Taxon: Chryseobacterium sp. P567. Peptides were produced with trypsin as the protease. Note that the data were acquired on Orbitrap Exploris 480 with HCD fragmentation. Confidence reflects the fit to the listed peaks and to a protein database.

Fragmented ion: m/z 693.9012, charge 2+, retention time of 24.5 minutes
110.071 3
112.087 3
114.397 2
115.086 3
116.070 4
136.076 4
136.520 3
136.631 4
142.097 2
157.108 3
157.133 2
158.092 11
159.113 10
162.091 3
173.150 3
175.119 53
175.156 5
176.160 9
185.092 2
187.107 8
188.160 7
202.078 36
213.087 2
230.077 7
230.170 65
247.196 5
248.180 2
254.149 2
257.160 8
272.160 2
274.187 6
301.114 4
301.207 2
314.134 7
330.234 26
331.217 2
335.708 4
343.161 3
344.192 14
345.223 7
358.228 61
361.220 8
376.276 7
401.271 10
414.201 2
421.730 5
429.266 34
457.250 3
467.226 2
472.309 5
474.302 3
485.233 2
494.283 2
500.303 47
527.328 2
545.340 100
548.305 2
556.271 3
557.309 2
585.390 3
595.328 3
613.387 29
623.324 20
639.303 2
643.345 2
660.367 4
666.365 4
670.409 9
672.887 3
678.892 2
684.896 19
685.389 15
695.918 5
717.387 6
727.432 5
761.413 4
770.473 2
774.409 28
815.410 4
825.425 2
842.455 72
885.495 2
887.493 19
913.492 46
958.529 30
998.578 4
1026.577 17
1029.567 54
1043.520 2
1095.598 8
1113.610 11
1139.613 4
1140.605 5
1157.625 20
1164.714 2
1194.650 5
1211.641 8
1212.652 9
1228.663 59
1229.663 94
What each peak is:
y1 +R	175.12
y2 +V	274.19
y3 +S	361.22
y4 +I	474.30
y5 +A	545.34
y6 +D	660.37
y7 +G	717.39
y8 +G	774.41
y9 +L	887.49
y10 +A	958.53
y11 +A	1029.57
b1 +[TMT6plex]-Q	358.23
b2 +A	429.27
b3 +A	500.30
b4 +L	613.39
b5 +G	670.41
b6 +G	727.43
b7 +D	842.46
b8 +A	913.49
b9 +I	1026.58
b10 +S	1113.61
y1-H2O	157.11
y1-NH3	158.09
y2-NH3	257.16
y3-NH3	344.19
y5-H2O	527.33
y6-NH3	643.35
b7-NH3	825.43
b10-H2O	1095.60
a1	330.23
a2	401.27
a3	472.31
a4	585.39
a8	885.50
a9	998.58
prec-H2O++	684.90
prec-NH3++	685.39
int SV-CO	159.11
int SV	187.11
int GGD	230.08
int AIS-H2O	254.15
int AIS	272.16
int GGDA	301.11
int LGGD	343.16
immonium R-NH3	112.09
cleaved tag	230.17
Proposed peptide: [TMT6plex]-QAALGGDAISVR (prob. 99%)
Modifications: a TMT 6/10/11-plex tag on the N-terminus; Elemental formula: C56[13C]4H104N17[15N]O19; Monoisotopic mass: 1385.7830 Da; Error: +3.5 ppm; Share of listed intensity explained: 68%; Cleavages seen: 11 of 11; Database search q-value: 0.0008; Residues whose order the peaks leave open: none